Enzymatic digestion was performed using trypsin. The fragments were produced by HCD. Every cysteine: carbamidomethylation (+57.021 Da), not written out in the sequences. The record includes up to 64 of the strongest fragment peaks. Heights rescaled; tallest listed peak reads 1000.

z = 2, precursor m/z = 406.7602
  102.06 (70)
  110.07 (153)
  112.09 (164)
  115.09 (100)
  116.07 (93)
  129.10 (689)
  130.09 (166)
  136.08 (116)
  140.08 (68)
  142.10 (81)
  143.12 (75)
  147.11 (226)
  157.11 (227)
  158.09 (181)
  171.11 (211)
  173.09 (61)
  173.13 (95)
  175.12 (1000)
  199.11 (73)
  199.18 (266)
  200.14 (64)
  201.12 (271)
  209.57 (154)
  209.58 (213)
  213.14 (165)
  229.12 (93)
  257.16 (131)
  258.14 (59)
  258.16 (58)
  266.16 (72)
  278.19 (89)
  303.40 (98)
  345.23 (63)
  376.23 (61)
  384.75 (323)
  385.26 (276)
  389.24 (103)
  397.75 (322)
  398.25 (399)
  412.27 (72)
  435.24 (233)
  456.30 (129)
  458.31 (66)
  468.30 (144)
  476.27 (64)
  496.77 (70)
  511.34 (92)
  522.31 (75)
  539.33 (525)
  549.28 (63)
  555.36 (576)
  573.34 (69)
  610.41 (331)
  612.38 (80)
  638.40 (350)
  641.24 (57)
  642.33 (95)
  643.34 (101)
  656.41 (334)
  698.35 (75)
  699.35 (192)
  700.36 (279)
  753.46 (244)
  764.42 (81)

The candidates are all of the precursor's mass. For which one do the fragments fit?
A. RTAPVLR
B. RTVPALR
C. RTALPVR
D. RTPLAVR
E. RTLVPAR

RTPLAVR, choice D.

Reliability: confident, 99%
Peak assignments:
- Imm-R-NH3, 112.09
- y1-H2O+, 157.11
- y1-NH3+, 158.09
- y1+, 175.12
- y2-NH3+, 257.16
- b2+, 258.16
- y5++, 278.19
- y3+, 345.23
- parent-H2O++, 397.75
- parent-NH3++, 398.25
- y4+, 458.31
- b4+, 468.30
- a5+, 511.34
- b5-NH3+, 522.31
- b5+, 539.33
- y5+, 555.36
- a6+, 610.41
- b6+, 638.40
- y6+, 656.41